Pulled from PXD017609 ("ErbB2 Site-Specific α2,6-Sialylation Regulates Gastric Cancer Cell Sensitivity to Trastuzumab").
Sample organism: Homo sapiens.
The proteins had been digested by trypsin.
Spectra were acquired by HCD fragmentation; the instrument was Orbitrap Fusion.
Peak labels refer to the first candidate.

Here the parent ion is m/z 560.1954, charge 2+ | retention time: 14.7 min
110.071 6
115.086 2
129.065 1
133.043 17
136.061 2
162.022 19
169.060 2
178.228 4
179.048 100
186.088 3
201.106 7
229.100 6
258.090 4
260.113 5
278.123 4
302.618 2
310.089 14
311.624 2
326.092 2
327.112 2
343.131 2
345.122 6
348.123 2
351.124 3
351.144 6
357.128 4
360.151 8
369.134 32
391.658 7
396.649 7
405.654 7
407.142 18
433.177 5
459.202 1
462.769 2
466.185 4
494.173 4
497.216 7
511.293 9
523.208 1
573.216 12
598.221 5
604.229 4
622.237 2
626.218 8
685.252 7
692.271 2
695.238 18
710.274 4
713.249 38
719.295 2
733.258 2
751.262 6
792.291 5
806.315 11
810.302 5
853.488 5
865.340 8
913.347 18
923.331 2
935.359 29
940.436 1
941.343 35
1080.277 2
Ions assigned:
- 179.048: y1 +C[+57.0215]
- 310.089: y2 +M
- 407.142: y3 +P
- 494.173: y4 +S
- 751.262: y6 +PC[+57.0215]
- 369.134: b3 +AC[+57.0215]H
- 466.185: b4 +P
- 626.218: b5 +C[+57.0215]
- 713.249: b6 +S
- 357.128: b6++
- 810.302: b7 +P
- 405.654: b7++
- 941.343: b8 +M
- 351.124: b3-H2O
- 695.238: b6-H2O
- 348.123: b6-H2O++
- 792.291: b7-H2O
- 396.649: b7-H2O++
- 923.331: b8-H2O
- 598.221: a5
- 685.252: a6
- 913.347: a8
- 201.106: internal PM-CO
- 229.100: internal PM
- 258.090: internal PC[+57.0215]
- 327.112: internal PC[+57.0215]S-H2O
- 345.122: internal PC[+57.0215]S
- 573.216: internal PC[+57.0215]SPM
- 110.071: immonium H
- 133.043: immonium C(cam)
Best match: AC[+57.0215]HPC[+57.0215]SPMC[+57.0215] (99%)
PTMs: carbamidomethylation on C2, carbamidomethylation on C5 and carbamidomethylation on C9 | Molecular formula: C42H66N14O14S4 | Monoisotopic mass: 1118.3766 Da | Precursor error: -0.3 ppm | Matched intensity: 71% | Bond coverage: 6 of 8 | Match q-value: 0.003 | Measured neutral mass: 1118.376 Da | Peptide ends: one end was not made by the enzyme